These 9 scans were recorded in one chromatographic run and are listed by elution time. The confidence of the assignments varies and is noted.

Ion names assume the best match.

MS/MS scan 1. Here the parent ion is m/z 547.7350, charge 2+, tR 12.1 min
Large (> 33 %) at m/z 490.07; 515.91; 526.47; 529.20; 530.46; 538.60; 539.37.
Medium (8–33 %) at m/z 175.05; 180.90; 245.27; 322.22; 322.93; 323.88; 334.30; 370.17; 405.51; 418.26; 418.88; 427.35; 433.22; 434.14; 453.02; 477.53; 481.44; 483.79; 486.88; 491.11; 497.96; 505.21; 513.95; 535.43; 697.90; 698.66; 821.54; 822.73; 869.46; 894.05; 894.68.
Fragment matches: no assignments
What it could be: unidentified

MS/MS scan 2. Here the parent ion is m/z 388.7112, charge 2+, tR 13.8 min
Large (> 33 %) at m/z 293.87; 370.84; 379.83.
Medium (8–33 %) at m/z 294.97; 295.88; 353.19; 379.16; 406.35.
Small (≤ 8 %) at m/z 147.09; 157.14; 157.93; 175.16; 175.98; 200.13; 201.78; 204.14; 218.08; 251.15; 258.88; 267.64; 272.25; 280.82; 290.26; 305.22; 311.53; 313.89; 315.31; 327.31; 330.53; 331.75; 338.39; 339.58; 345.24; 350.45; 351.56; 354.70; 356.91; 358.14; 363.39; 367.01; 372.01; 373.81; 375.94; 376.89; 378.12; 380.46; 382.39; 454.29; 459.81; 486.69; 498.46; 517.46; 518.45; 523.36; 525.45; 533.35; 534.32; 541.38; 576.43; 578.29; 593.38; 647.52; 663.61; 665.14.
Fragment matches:
147.09 y1
218.08 y2
305.22 y3
406.35 y4
534.32 y5
353.19 b3-H2O
454.29 b4-H2O
379.83 p-H2O++
What it could be:
  EIQTSAK (0.99)

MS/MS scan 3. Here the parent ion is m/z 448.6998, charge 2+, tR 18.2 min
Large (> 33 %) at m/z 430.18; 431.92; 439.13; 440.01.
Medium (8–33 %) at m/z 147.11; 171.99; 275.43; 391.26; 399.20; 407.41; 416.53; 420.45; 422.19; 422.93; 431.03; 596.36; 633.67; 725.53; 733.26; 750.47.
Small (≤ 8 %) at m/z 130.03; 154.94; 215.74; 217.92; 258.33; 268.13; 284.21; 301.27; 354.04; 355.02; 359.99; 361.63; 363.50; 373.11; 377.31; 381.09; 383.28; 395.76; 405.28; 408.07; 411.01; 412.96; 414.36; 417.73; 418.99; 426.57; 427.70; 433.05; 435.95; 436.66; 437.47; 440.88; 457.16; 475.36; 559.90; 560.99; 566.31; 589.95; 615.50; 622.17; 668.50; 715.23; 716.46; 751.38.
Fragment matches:
147.11 y1
275.43 y2
422.19 y3
596.36 y4
725.53 y5
420.45 y6++
171.99 b2
301.27 b3
475.36 b4
750.47 b6
258.33 y2-NH3
405.28 y3-NH3
284.21 b3-NH3
733.26 b6-NH3
440.01 p-H2O++
751.38 b6 isotope
What it could be:
  GNEC[+71.0371]FQK (0.90)

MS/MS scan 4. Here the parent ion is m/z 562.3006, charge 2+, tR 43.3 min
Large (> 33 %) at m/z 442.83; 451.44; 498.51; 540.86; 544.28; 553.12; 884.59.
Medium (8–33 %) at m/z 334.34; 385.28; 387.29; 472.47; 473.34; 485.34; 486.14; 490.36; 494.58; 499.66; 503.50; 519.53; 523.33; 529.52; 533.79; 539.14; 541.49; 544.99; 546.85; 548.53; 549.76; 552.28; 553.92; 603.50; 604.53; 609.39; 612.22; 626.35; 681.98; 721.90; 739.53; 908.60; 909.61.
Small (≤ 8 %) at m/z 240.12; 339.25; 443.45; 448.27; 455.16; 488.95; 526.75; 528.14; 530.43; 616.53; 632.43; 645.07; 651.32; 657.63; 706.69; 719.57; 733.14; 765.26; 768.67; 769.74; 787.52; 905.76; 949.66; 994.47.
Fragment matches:
385.28 y3
498.51 y4
787.52 y6
884.59 y7
442.83 y7++
240.12 b2
626.35 b5
739.53 b6
949.66 b8
609.39 b5-NH3
553.12 p-H2O++
499.66 y4 isotope
What it could be:
  [-17.0265]-QKPC[+71.0371]DLPLR (0.90)

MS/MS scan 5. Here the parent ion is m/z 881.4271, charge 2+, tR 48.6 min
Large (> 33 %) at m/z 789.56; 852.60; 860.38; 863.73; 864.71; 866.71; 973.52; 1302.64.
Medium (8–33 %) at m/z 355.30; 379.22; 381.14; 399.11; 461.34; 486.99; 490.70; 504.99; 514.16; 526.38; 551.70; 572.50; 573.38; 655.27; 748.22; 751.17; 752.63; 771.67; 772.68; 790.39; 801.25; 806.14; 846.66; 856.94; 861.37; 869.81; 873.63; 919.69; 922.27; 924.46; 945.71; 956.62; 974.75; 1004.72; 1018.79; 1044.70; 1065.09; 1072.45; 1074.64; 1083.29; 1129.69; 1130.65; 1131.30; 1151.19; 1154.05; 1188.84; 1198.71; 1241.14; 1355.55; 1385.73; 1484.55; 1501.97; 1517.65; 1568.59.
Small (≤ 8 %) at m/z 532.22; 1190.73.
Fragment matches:
789.56 y7
860.38 y8
1072.45 y10
1129.69 y11
751.17 y14++
504.99 b4
1302.64 b12
973.52 y9 or b9
790.39 y7 isotope
861.37 y8 isotope
1130.65 y11 isotope
What it could be:
  C[+71.0371]SQDQGVLASELAQNK (0.90)

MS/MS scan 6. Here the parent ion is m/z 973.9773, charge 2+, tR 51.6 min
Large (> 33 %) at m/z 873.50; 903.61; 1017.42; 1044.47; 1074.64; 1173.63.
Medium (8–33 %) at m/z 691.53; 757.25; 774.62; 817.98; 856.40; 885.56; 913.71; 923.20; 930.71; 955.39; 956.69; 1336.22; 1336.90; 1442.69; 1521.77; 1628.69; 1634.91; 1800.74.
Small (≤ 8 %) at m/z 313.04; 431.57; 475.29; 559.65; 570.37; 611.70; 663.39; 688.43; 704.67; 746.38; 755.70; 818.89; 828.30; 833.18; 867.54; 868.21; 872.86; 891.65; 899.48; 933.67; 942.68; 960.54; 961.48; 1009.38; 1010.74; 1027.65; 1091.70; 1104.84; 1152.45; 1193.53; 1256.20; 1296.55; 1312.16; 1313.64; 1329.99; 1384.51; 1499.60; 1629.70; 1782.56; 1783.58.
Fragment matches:
930.71 y8
1044.47 y9
1173.63 y10
774.62 b7
903.61 b8
1017.42 b9
1104.84 b10
1800.74 b16
1027.65 y9-NH3
757.25 b7-NH3
885.56 b8-H2O
746.38 a7
What it could be:
  QMLKVSSENSNPEQDLK (0.85)
  something else (0.15)

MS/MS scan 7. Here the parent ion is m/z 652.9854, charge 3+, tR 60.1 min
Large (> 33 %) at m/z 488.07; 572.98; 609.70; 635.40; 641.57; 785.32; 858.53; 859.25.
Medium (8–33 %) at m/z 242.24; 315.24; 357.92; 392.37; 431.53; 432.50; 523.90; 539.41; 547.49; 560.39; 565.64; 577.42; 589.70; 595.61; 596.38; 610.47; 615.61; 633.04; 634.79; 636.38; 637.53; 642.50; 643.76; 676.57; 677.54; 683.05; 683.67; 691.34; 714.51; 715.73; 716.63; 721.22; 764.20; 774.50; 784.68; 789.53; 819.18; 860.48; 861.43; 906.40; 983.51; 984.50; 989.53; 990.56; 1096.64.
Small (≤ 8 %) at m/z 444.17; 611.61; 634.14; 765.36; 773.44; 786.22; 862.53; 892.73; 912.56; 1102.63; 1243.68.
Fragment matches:
577.42 y4
714.51 y5
431.53 y6++
488.07 y7++
609.70 y10++
716.63 y12++
785.32 y13++
523.90 y13+++
858.53 y14++
572.98 y14+++
615.61 y15+++
242.24 b2
641.57 b5
983.51 b9
1096.64 b10
1243.68 b11
819.18 b14++
906.40 b15++
560.39 y4-NH3
642.50 b5 isotope
984.50 b9 isotope
What it could be:
  LQFHDVAGDIFHQQC[+71.0371]K (0.90)

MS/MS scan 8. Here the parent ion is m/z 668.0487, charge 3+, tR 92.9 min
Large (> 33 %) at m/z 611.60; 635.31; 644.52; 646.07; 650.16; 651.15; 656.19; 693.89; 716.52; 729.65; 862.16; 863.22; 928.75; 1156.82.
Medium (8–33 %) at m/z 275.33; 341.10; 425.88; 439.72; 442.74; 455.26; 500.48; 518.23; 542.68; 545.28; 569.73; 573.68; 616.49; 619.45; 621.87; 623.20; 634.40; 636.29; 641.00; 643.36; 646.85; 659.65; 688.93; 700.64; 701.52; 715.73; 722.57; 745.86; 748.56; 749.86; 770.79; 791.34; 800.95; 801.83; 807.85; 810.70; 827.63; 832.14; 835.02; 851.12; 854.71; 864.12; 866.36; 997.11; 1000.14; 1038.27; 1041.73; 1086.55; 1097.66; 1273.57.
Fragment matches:
715.73 y7
716.52 y15++
693.89 b14++
729.65 b15++
928.75 b19++
810.70 y8-H2O
863.22 b18-H2O++
644.52 b13++ or y13++
What it could be:
  IGC[+71.0371]LLSGGLDSSLVAATLLK (0.90)

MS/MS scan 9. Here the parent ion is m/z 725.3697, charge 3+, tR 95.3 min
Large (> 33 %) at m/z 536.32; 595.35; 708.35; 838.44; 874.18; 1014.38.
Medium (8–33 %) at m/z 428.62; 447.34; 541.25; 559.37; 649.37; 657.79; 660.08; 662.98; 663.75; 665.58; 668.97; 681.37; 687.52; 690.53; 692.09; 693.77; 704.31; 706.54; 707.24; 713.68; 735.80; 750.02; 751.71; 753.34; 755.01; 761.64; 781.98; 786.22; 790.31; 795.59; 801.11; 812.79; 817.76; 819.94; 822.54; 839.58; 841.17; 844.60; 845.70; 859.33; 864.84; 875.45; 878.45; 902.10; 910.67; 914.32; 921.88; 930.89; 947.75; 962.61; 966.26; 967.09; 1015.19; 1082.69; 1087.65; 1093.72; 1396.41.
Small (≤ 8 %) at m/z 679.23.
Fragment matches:
536.32 y4
665.58 y5
668.97 y11++
781.98 y13++
817.76 y14++
874.18 y15++
930.89 y16++
966.26 y17++
838.44 b8
819.94 b15++
1014.38 b18++
595.35 b6-NH3
708.35 b7-NH3
541.25 b5 or b10++
839.58 b8 isotope
What it could be:
  NEALIALLNEGEELEELM(+15.99)K (0.99)

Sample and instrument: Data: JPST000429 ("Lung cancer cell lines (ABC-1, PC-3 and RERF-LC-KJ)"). Sampled organism(s): Homo sapiens. Sample conditions: strain: PC-3; material: cells; health: lung adenocarcinoma. The proteins underwent trypsin digestion. MS2 spectra: CID, acquired on LTQ Orbitrap. Expect fragment mass errors of up to 0.5 m/z.